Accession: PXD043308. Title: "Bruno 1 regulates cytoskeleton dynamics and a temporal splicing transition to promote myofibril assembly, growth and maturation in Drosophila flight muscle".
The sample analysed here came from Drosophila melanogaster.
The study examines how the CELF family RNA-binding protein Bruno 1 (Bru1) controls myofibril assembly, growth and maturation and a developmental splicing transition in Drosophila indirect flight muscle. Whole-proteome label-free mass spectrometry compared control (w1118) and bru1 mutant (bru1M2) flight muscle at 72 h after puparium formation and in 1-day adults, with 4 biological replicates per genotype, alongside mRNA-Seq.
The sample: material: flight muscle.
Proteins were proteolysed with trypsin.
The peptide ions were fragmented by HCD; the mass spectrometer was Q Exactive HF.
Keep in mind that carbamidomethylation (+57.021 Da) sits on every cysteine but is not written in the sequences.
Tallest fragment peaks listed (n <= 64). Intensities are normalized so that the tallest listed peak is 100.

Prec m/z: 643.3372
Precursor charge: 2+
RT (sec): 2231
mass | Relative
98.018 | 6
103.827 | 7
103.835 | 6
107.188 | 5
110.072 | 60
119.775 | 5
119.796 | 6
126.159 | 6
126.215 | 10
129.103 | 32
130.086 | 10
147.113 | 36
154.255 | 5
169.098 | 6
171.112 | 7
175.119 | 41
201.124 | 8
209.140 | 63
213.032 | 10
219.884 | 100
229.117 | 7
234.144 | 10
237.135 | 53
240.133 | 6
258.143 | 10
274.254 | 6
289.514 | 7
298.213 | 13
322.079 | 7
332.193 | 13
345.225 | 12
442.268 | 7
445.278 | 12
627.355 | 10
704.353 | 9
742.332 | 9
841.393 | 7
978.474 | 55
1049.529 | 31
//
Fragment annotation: y1 147.113, y3 332.193, y4 445.278, y9 1049.529, b2 237.135, b6 742.332, b7 841.393, y1-18 129.103, y1-17 130.086, y2-17 258.143, a2 209.140, internal-LG 171.112, immonium H 110.072
Likeliest peptide: HVNNYNVLGQK [very strong]
Chemical formula: C56H88N18O17
Error: +1.8 ppm
Explained intensity: 48%
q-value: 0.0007
Protein's organism: Drosophila melanogaster
Order not fixed by the main ion series: H1-V2, N3-N6, G9-Q10